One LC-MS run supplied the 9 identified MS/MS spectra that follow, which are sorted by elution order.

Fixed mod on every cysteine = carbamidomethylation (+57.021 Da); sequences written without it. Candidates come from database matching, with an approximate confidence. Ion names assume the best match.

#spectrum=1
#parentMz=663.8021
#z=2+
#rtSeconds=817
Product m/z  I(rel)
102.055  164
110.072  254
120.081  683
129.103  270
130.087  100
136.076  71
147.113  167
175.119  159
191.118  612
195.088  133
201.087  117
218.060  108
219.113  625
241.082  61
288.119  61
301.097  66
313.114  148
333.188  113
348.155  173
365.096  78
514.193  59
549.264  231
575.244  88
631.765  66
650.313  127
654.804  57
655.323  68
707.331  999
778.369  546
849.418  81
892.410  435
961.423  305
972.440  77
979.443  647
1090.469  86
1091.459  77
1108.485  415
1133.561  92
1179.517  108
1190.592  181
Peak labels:
m/z 175.12: y1
m/z 333.19: y3
m/z 549.26: y5
m/z 650.31: y6
m/z 707.33: y7
m/z 778.37: y8
m/z 892.41: y9
m/z 979.44: y10
m/z 1108.49: y11
m/z 1179.52: y12
m/z 219.11: b2
m/z 348.16: b3
m/z 1090.47: y11-18
m/z 1091.46: y11-17
m/z 191.12: a2
m/z 201.09: int AE
m/z 288.12: int AES
m/z 102.06: imm. E
m/z 120.08: imm. F
ID: FAESNAGTSESAR
Posterior probability: 0.99
Alternatives: none
PTMs: none
Elemental formula: C53H83N17O23
Error: +3.7 ppm
Bonds covered: 10 of 12
Protein match: Aminopeptidase (LOC116296265, A0A6P8I5A7)

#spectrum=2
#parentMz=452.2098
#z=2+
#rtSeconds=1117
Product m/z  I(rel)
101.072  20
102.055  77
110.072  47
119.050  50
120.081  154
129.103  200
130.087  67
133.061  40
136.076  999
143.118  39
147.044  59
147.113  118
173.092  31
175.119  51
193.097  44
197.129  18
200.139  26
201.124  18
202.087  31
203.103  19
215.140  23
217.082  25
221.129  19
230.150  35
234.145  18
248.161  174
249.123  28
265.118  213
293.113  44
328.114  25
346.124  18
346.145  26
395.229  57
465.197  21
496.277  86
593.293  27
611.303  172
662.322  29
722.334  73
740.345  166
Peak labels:
m/z 147.11: y1
m/z 248.16: y2
m/z 395.23: y3
m/z 496.28: y4
m/z 611.30: y5
m/z 740.35: y6
m/z 293.11: b2
m/z 129.10: y1-18
m/z 130.09: y1-17
m/z 230.15: y2-18
m/z 593.29: y5-18
m/z 722.33: y6-18
m/z 265.12: a2
m/z 217.08: int DT
m/z 221.13: int TF-28
m/z 249.12: int TF
m/z 328.11: int EDT-18
m/z 346.12: int EDT
m/z 465.20: int DTFT
m/z 102.06: imm. E
m/z 120.08: imm. F
m/z 136.08: imm. Y
ID: YEDTFTK
Posterior probability: 0.99
Alternatives: none
PTMs: none
Elemental formula: C41H58N8O15
Error: +3.2 ppm
Bonds covered: 6 of 6

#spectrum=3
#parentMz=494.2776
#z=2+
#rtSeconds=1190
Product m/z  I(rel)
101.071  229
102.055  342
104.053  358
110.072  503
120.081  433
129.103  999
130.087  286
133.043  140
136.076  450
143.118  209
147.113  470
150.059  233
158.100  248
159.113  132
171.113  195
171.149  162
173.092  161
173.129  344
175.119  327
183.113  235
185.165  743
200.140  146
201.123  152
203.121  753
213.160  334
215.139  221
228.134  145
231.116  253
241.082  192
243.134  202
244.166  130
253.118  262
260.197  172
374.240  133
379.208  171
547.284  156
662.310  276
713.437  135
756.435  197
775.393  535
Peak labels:
m/z 147.11: y1
m/z 547.28: y5
m/z 662.31: y6
m/z 775.39: y7
m/z 213.16: b2
m/z 129.10: y1-18
m/z 130.09: y1-17
m/z 185.17: a2
ID: VLLDNANTK
Posterior probability: 0.99
Alternatives: none
PTMs: none
Elemental formula: C42H74N12O15
Error: +1.0 ppm
Bonds covered: 4 of 8
Protein match: Dolichyl-diphosphooligosaccharide--protein glycosyltransferase 48 kDa subunit (LOC116293889, A0A6P8HLG9)

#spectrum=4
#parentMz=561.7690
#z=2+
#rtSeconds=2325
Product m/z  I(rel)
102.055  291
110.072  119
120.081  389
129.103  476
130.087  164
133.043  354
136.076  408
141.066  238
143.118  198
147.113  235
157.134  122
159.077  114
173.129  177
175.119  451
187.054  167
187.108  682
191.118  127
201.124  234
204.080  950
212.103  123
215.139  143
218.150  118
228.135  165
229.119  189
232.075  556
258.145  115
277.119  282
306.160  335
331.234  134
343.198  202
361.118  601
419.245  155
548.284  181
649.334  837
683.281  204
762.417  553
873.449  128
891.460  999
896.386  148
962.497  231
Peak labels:
m/z 175.12: y1
m/z 306.16: y2
m/z 419.25: y3
m/z 548.28: y4
m/z 649.33: y5
m/z 762.42: y6
m/z 891.46: y7
m/z 962.50: y8
m/z 232.08: b2
m/z 361.12: b3
m/z 873.45: y7-18
m/z 133.04: a1
m/z 204.08: a2
m/z 215.14: int IT
m/z 102.06: imm. E
ID: CAEITEIMR
Posterior probability: 0.99
Alternatives: none
PTMs: only the fixed ones
Elemental formula: C45H79N13O16S2
Error: +2.3 ppm
Bonds covered: 8 of 8
Protein match: Vinculin (LOC116293823, A0A6P8HPZ5)

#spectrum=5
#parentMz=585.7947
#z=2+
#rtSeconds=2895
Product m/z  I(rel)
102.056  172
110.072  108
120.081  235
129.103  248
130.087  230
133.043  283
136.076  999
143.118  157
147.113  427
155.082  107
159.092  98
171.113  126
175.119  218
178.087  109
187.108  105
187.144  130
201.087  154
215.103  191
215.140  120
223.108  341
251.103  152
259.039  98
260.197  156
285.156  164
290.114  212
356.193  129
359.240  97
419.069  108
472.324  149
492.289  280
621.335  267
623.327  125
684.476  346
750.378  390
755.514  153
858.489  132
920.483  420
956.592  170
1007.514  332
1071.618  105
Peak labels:
m/z 175.12: y1
m/z 492.29: y4
m/z 621.34: y5
m/z 750.38: y6
m/z 920.48: y8
m/z 1007.51: y9
m/z 251.10: b2
m/z 290.11: b3-18
m/z 223.11: a2
m/z 143.12: int GL-28
m/z 171.11: int GL
m/z 201.09: int EA
m/z 102.06: imm. E
m/z 120.08: imm. F
m/z 136.08: imm. Y
ID: YSGLEEAVFR
Posterior probability: 0.99
Alternatives: none
PTMs: none
Elemental formula: C53H79N13O17
Error: +2.7 ppm
Bonds covered: 6 of 9
Protein match: T-complex protein 1 subunit theta (LOC116290694, A0A6P8HB09)

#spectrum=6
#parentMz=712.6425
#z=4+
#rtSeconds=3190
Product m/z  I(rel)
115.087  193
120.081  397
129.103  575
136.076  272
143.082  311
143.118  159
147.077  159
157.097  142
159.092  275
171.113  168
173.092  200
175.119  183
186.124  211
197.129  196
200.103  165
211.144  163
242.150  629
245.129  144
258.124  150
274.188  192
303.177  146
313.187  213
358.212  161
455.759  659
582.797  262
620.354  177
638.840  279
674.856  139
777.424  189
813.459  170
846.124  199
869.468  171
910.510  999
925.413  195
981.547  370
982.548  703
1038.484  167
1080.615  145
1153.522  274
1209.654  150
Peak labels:
m/z 175.12: y1
m/z 274.19: y2
m/z 813.46: y7
m/z 910.51: y8
m/z 455.76: y8(2+)
m/z 981.55: y9
m/z 1080.62: y10
m/z 1209.65: y11
m/z 143.08: b2
m/z 242.15: b3
m/z 313.19: b4
m/z 777.42: b23(3+)
m/z 115.09: a2
m/z 143.12: int AV-28
m/z 171.11: int AV
m/z 186.12: int GK
m/z 211.14: int PL
m/z 258.12: int AW
m/z 159.09: imm. W
m/z 982.55: y9 iso1
ID: AAVAWEAGKPLTVETIEVAPPKANEVR with an M+1 precursor
Posterior probability: 0.90
Alternatives: none
PTMs: none
Elemental formula: C128H208N34O39
Bonds covered: 11 of 26
Protein match: S-(hydroxymethyl)glutathione dehydrogenase (LOC116288230, A0A6P8HDZ0)

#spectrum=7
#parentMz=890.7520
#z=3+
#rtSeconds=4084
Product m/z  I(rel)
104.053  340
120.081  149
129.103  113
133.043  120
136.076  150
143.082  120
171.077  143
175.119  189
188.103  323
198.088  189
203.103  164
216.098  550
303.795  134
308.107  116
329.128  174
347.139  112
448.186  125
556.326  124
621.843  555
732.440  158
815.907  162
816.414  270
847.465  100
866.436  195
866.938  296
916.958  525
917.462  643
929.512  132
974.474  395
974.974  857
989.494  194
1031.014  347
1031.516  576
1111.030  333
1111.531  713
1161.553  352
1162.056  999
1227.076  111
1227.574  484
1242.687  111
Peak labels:
m/z 175.12: y1
m/z 556.33: y9(2+)
m/z 1242.69: y10
m/z 621.84: y10(2+)
m/z 815.91: y13(2+)
m/z 866.44: y14(2+)
m/z 916.96: y15(2+)
m/z 974.47: y16(2+)
m/z 1031.01: y17(2+)
m/z 1111.03: y18(2+)
m/z 1161.55: y19(2+)
m/z 1227.08: y20(2+)
m/z 216.10: b2
m/z 347.14: b3
m/z 448.19: b4
m/z 198.09: b2-18
m/z 329.13: b3-18
m/z 188.10: a2
m/z 203.10: int TT
m/z 104.05: imm. M
m/z 133.04: imm. C(cam)
m/z 816.41: y13(2+) iso1
m/z 866.94: y14(2+) iso1
m/z 917.46: y15(2+) iso1
m/z 974.97: y16(2+) iso1
m/z 1031.52: y17(2+) iso1
m/z 1111.53: y18(2+) iso1
m/z 1162.06: y19(2+) iso1
m/z 1227.57: y20(2+) iso1
ID: NTMTCLDTTSWDMPIISCRPIR with an M+2 precursor
Posterior probability: 0.99
Alternatives: none
PTMs: only the fixed ones
Elemental formula: C111H182N32O36S4
Bonds covered: 11 of 21
Protein match: Sushi, von Willebrand factor type A, EGF and pentraxin domain-containing protein 1-like (LOC116291843, A0A6P8HQJ2)

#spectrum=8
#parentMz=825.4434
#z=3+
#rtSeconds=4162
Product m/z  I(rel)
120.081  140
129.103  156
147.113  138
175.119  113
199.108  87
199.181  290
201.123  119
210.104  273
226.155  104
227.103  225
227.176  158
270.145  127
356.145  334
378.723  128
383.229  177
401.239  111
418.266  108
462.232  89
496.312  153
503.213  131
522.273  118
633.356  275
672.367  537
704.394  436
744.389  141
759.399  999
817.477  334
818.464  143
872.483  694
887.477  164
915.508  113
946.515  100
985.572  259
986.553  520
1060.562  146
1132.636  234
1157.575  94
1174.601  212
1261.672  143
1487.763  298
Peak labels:
m/z 175.12: y1
m/z 462.23: y4
m/z 672.37: y6
m/z 759.40: y7
m/z 872.48: y8
m/z 985.57: y9
m/z 1132.64: y10
m/z 1261.67: y11
m/z 1487.76: y13
m/z 744.39: y13(2+)
m/z 378.72: b8(2+)
m/z 887.48: b9
m/z 986.55: b10
m/z 199.11: int PE-28
m/z 199.18: int LI-28
m/z 201.12: int IS
m/z 226.16: int PK
m/z 227.10: int PE
m/z 227.18: int LI
m/z 356.15: int PEE
m/z 503.21: int PEEF
m/z 522.27: int PPPMV
m/z 120.08: imm. F
ID: APKPAPPPMVPEEFLISPITGER with an M+1 precursor
Posterior probability: 0.99
Alternatives: none
PTMs: none
Elemental formula: C114H181N27O32S
Bonds covered: 11 of 22
Protein match: Splicing factor 3A subunit 1 (LOC116294800, A0A6P8HPL6)

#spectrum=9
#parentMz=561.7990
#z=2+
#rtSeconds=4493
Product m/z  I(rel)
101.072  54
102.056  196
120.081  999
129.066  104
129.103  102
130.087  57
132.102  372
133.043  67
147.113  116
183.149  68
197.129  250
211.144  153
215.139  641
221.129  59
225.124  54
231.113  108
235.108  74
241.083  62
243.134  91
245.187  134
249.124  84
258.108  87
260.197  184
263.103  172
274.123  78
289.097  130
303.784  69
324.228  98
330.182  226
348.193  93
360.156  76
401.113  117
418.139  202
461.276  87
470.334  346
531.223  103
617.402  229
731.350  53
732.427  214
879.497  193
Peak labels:
m/z 132.10: y1
m/z 245.19: y2
m/z 249.12: b2
m/z 348.19: b3
m/z 461.28: b4
m/z 231.11: b2-18
m/z 330.18: b3-18
m/z 731.35: b6-18
m/z 221.13: a2
m/z 418.14: int CQE
m/z 531.22: int LCQE
m/z 101.07: imm. Q
m/z 102.06: imm. E
m/z 120.08: imm. F
m/z 133.04: imm. C(cam)
ID: FTVLCQELL
Posterior probability: 0.99
Alternatives: none
PTMs: only the fixed ones
Elemental formula: C51H83N11O15S
Error: +3.9 ppm
Bonds covered: 5 of 8

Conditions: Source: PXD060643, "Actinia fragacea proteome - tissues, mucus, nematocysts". In terms of species, the sample is from Actinia fragacea. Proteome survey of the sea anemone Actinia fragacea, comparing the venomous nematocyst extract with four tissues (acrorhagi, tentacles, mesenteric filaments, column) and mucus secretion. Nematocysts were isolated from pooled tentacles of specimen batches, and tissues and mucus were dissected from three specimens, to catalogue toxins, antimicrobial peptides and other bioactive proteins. Conditions of this sample: extract: SDT buffer protein extract, trypsin digest. Proteins were proteolysed with trypsin. For these measurements the instrument was Q Exactive HF and fragmentation was done by HCD.